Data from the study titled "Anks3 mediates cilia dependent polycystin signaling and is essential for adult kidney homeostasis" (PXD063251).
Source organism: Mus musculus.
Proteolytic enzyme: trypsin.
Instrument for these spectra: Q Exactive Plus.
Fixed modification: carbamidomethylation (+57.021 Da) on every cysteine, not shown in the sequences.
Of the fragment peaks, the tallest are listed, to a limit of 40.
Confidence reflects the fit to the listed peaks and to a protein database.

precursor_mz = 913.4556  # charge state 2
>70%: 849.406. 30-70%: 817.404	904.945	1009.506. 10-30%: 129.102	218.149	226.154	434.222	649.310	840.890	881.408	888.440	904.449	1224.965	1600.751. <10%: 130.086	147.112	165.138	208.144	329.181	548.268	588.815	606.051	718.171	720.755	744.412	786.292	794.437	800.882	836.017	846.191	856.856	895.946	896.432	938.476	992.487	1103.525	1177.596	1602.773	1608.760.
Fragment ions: 147.11 y1, 218.15 y2, 434.22 y4, 548.27 y5, 649.31 y6, 817.40 y8, 888.44 y9, 1103.53 y11, 1600.75 y16, 800.88 y16++, 849.41 y17++, 226.15 b2, 938.48 b9, 1009.51 b10, 1177.60 b12, 1608.76 b16, 129.10 y1-H2O, 130.09 y1-NH3, 329.18 y3-H2O, 840.89 y17-NH3++, 208.14 b2-H2O, 992.49 b10-NH3, 904.45 parent-H2O++, 904.95 parent-NH3++
Top hit: KPPTANNSQAPATNSEAK (prob. 99%)
Theoretical neutral mass: 1824.8966 Da; Intensity explained: 80%; Bond coverage: 10 of 17; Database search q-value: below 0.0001